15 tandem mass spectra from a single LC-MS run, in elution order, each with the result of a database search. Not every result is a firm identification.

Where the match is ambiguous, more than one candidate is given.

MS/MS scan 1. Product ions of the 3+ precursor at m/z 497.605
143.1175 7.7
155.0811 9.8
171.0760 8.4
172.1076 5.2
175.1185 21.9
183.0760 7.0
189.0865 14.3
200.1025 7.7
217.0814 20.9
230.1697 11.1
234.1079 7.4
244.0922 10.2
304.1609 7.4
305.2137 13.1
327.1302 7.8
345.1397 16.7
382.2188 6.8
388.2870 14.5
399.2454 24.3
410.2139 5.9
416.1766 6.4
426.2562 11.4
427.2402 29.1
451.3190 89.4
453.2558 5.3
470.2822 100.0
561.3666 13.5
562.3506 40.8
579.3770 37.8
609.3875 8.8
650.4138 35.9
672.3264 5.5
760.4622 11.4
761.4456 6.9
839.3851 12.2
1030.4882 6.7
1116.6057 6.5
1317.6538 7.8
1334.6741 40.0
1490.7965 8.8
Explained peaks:
y1: 175.12
y2: 304.16
y9: 1030.49
b7: 1116.61
parent: 1490.80
cleaved tag: 305.21
Match: [+304.2071]-RAQQQAEAER [good]

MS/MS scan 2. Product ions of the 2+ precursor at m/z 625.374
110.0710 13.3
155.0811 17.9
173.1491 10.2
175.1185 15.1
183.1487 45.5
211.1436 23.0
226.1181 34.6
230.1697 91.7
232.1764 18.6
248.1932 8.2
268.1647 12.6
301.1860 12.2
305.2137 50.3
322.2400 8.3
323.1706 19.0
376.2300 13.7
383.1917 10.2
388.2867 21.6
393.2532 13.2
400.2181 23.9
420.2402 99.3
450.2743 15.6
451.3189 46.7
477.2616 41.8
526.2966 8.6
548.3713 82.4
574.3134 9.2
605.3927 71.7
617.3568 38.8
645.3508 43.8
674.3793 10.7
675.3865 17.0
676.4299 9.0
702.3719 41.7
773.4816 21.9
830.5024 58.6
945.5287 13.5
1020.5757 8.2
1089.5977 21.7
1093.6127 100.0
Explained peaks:
y1: 451.32
y2: 548.37
y3: 605.39
y4: 676.43
y5: 773.48
y6: 830.50
b1: 420.24
b2: 477.26
b3: 574.31
b4: 645.35
b5: 702.37
a4: 617.36
a5: 674.38
int GP: 155.08
int GPA: 226.12
int PAGP: 323.17
cleaved tag: 305.21
Match: [+304.2071]-DGPAGPK[+304.2071] [firm]

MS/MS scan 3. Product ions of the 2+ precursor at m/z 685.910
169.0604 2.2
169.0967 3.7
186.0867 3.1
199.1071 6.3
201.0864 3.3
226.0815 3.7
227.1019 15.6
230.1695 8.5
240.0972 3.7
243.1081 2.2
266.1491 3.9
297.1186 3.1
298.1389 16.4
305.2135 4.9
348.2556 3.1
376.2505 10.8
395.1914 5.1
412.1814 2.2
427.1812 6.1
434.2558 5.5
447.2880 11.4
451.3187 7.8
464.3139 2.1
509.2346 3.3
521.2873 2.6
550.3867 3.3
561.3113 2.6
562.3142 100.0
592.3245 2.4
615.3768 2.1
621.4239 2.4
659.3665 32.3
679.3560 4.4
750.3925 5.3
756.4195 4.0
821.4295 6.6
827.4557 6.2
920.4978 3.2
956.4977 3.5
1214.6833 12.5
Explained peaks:
y1: 451.32
y2: 550.39
y3: 621.42
b1: 434.26
b2: 521.29
b3: 592.32
b4: 679.36
b5: 750.39
b6: 821.43
b7: 920.50
cleaved tag: 305.21
Match: [+304.2071]-ESASAAVK[+304.2071] [good]

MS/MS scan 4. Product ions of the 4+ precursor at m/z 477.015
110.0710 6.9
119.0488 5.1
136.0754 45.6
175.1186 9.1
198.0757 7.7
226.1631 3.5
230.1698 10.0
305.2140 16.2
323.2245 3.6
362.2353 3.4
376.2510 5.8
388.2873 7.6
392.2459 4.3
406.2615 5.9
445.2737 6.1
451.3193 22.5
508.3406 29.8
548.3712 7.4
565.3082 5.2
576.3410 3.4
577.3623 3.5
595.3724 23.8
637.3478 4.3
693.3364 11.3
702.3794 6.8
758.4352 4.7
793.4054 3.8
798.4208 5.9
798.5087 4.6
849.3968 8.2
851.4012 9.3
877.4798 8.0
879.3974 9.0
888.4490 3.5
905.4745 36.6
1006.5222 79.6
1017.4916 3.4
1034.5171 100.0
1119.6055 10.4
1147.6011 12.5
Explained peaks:
y1: 451.32
y1^2: 226.16
y2: 508.34
y3: 595.37
y4: 758.44
b2: 576.34
b5: 905.47
b6: 1034.52
b7: 1147.60
y3-H2O: 577.36
b5-NH3: 888.45
b6-NH3: 1017.49
a5: 877.48
a6: 1006.52
a7: 1119.61
Imm-Y: 136.08
cleaved tag: 305.21
Match: [+304.2071]-RDNTNEIYSGK[+304.2071] [firm]

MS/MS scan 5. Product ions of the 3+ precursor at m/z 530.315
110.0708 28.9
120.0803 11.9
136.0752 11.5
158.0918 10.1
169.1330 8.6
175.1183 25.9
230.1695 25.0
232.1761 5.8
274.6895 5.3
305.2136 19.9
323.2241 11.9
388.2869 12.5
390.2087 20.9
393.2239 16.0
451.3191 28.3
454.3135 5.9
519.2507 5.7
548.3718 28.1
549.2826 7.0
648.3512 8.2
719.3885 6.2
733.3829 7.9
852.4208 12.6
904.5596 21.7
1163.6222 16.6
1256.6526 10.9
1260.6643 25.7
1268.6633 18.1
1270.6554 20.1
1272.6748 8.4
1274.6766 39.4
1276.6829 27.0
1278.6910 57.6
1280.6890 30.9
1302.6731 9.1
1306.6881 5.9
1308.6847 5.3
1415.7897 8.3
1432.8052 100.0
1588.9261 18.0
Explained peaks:
y1: 175.12
y4: 390.21
y5: 519.25
y8: 852.42
b3^2: 454.31
y1-NH3: 158.09
parent: 1588.93
Imm-Y: 136.08
cleaved tag: 305.21
Match: [+304.2071]-K[+304.2071]GLYEGTGR [good]

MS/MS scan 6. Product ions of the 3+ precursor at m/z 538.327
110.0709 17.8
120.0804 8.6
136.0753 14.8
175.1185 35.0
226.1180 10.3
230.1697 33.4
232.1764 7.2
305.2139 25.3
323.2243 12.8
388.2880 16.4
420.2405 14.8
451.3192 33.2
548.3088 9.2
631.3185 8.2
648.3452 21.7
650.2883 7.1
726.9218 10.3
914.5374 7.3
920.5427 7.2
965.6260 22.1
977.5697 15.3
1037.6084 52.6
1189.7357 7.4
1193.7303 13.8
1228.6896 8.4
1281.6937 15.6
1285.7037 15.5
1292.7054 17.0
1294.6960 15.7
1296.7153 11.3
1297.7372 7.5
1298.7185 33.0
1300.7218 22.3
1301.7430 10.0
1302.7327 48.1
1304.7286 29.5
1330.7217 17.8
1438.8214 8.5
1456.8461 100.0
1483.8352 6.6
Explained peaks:
y1: 175.12
y5: 648.35
y7: 1193.73
b1: 420.24
b3: 965.63
y5-NH3: 631.32
Imm-F: 120.08
cleaved tag: 305.21
Match: [+304.2071]-DLK[+304.2071]PQTFR [good]

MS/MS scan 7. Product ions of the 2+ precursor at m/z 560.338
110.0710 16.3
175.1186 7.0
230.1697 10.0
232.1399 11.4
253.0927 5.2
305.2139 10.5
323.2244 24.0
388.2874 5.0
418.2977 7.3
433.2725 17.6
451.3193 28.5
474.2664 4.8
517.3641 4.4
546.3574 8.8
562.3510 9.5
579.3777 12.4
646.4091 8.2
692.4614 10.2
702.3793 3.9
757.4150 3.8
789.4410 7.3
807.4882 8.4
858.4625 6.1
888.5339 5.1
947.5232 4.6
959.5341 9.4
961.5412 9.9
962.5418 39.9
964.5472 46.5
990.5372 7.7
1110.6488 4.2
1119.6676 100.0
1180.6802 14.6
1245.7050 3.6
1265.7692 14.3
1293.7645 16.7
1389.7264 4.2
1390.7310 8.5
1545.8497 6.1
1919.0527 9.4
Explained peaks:
y1: 175.12
y2: 232.14
y4: 474.27
y6: 702.38
b1: 418.30
b2: 517.36
b3: 646.41
b5: 888.53
parent: 1119.67
cleaved tag: 305.21
Match: [+304.2071]-IVELEGR [good]

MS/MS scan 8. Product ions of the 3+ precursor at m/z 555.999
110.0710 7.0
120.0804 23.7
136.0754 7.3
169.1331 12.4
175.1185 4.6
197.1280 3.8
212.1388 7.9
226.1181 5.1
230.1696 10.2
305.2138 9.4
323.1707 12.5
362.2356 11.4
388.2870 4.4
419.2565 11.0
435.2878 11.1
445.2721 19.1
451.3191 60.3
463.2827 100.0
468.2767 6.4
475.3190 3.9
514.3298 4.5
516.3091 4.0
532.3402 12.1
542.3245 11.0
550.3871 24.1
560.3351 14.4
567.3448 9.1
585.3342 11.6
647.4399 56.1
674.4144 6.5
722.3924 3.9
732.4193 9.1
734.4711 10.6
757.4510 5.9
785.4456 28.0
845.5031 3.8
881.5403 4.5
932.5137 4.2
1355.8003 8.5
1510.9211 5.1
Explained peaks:
y1: 451.32
y2: 550.39
y3: 647.44
y4: 734.47
y5: 881.54
b1: 362.24
b2: 463.28
b3: 560.34
b5: 785.45
b6: 932.51
b2-H2O: 445.27
b3-H2O: 542.32
a2: 435.29
a3: 532.34
a5: 757.45
int PV-CO: 169.13
int PV: 197.13
int PQ: 226.12
int PPQ: 323.17
Imm-F: 120.08
cleaved tag: 305.21
Match: [+304.2071]-GTPPQFSPVK[+304.2071] [firm]
Another precursor seems to contribute: [+304.2071]-AVQELVHPVVDR (3+), giving y1 175.12, b2 475.32, y5 585.33, y6 722.39, b4 732.42, b5 845.50

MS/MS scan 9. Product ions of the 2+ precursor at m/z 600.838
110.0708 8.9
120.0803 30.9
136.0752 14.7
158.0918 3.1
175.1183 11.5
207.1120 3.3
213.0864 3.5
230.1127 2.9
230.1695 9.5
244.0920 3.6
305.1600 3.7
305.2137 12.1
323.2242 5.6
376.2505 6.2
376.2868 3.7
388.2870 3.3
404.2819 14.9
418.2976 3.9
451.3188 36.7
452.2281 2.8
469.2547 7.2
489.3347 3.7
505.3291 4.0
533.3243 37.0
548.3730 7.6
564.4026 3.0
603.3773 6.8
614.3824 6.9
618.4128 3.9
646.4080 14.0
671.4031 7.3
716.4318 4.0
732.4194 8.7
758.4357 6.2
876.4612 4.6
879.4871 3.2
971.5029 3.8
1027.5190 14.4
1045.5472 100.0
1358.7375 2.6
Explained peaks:
y1: 175.12
y3: 469.25
b1: 376.25
b2: 489.33
b3: 603.38
b4: 732.42
b5: 879.49
y1-NH3: 158.09
y2-NH3: 305.16
y3-NH3: 452.23
Imm-F: 120.08
cleaved tag: 305.21
Match: [+304.2071]-AINEFFR [firm]

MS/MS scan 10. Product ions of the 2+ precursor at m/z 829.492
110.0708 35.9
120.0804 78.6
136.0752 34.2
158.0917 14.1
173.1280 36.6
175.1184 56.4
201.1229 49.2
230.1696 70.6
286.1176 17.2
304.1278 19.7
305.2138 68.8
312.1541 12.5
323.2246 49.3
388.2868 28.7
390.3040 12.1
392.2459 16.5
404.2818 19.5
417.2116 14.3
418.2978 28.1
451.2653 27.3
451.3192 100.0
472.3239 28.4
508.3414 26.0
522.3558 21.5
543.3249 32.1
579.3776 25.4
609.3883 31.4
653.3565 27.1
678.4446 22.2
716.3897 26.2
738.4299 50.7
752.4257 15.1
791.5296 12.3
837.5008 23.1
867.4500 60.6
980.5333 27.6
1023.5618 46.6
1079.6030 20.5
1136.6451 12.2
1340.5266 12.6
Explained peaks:
y1: 451.32
y2: 508.34
y3: 579.38
y4: 678.44
y5: 791.53
b1: 392.25
b3: 653.36
b4: 752.43
b5: 867.45
b6: 980.53
b7: 1079.60
Imm-F: 120.08
cleaved tag: 305.21
Match: [+304.2071]-SFNVDLVAGK[+304.2071] [firm]

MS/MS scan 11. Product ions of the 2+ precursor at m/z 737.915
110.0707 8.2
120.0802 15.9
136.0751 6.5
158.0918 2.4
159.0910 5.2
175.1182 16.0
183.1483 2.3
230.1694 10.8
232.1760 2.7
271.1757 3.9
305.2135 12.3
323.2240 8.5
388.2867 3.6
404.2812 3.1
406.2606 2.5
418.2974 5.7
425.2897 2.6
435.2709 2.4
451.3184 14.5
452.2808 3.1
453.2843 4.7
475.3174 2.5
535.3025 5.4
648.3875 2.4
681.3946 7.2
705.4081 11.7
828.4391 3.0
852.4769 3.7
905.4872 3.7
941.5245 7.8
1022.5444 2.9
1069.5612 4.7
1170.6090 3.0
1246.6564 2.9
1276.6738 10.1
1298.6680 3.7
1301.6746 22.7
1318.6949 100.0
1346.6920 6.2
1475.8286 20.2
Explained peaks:
y1: 175.12
y3: 435.27
y9: 1069.56
b1: 406.26
b2: 535.30
b3: 648.39
b4: 705.41
b5: 852.48
y1-NH3: 158.09
y2-NH3: 271.18
b7-H2O: 1022.54
Imm-F: 120.08
cleaved tag: 305.21
Match: [+304.2071]-TELGFTSFIR [firm]

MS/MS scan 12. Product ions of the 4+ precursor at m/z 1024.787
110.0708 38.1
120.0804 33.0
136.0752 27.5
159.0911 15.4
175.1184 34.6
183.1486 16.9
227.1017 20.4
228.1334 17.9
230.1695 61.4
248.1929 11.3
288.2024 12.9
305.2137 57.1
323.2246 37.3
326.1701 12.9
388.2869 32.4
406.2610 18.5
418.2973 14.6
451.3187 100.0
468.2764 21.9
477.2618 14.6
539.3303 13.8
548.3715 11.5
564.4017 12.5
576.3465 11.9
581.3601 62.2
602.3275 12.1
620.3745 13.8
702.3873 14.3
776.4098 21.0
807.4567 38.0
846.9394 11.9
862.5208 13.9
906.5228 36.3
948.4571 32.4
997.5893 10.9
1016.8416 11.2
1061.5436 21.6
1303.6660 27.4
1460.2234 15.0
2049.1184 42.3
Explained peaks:
y1: 175.12
y2: 288.20
b1: 468.28
b2: 581.36
b4: 807.46
b5: 906.52
int PEV: 326.17
Imm-Y: 136.08
cleaved tag: 305.21
Match: [+304.2071]-YLPEVMGDGLANQINNPEVEVDITK[+304.2071]PDM[+15.9949]TIR [tentative]; else [+304.2071]-YLPEVM[+15.9949]GDGLANQINNPEVEVDITK[+304.2071]PDMTIR [speculative]
Positional isomers that this scan does not fully resolve.

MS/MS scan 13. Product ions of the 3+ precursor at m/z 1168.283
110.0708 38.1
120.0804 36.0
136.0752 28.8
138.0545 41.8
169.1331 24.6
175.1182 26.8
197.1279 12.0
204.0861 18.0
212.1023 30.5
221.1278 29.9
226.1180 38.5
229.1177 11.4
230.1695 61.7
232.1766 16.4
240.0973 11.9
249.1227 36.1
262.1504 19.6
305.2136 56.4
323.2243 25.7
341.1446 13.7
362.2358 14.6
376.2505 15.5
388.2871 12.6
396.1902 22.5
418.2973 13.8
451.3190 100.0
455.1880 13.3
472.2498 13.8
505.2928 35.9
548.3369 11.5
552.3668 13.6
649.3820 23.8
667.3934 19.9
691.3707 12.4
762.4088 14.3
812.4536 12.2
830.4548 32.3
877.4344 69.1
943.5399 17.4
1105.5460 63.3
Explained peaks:
y1: 451.32
y3: 667.39
y4: 830.45
y5: 943.54
b1: 376.25
b2: 505.29
b3: 691.37
b4: 762.41
b5: 877.43
b7: 1105.55
y3-H2O: 649.38
int PV-CO: 169.13
int PV: 197.13
int PN: 212.10
int PQ: 226.12
int DI: 229.12
int PQND: 455.19
Imm-Y: 136.08
cleaved tag: 305.21
Match: [+304.2071]-AEWADIDPVPQNDGPNPVVQIIYSEK[+304.2071] [good]

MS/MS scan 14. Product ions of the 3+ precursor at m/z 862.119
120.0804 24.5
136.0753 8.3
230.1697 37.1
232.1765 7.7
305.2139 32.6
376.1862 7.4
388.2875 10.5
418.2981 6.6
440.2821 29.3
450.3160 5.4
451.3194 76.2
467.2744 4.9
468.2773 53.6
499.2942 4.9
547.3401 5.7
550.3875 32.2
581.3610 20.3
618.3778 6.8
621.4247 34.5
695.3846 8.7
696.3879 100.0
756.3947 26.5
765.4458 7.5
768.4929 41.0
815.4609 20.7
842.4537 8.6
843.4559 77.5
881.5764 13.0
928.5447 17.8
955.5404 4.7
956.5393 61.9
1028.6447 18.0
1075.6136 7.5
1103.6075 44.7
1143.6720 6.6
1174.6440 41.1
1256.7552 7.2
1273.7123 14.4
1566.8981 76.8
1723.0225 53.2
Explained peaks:
b2: 499.29
b5: 756.39
Imm-F: 120.08
Imm-Y: 136.08
cleaved tag: 305.21
Match: [+304.2071]-GHAADVFEAYTQLLTEM[+15.9949]VLR [tentative]

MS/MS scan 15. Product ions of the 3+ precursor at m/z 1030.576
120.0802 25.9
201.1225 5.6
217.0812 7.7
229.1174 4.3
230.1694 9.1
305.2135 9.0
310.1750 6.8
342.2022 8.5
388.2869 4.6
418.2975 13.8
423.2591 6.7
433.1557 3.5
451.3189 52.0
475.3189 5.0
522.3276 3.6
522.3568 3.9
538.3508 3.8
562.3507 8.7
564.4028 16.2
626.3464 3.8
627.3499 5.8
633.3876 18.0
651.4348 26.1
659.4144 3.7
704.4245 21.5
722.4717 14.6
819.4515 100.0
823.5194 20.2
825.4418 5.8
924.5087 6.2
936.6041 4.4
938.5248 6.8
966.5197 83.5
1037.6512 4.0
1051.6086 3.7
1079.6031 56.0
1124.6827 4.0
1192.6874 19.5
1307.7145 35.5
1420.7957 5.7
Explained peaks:
y1: 451.32
y2: 564.40
y3: 651.43
y4: 722.47
y5: 823.52
y6: 936.60
y7: 1037.65
y8: 1124.68
b1: 418.30
b2: 475.32
b3: 562.35
b4: 633.39
b5: 704.42
b6: 819.45
b7: 966.52
b8: 1079.60
b9: 1192.69
b10: 1307.71
b11: 1420.80
a7: 938.52
a8: 1051.61
int IS: 201.12
int SE: 217.08
int LD: 229.12
int LLD: 342.20
int SETD: 433.16
Imm-F: 120.08
cleaved tag: 305.21
Match: [+304.2071]-LGSAADFLLDISETDLSTLTASIK[+304.2071] [firm]

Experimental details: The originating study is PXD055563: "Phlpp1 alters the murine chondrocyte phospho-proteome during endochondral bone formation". Sample origin: Mus musculus. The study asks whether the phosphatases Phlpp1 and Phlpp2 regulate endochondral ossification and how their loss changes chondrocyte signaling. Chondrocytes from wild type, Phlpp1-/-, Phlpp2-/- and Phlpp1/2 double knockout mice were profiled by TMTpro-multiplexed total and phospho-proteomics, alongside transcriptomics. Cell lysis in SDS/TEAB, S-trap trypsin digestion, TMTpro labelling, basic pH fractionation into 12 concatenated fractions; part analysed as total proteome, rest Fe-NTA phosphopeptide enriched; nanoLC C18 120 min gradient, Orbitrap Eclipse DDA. The sample: material: chondrocytes; extract: total protein (unenriched); fraction: 12. Digested with trypsin.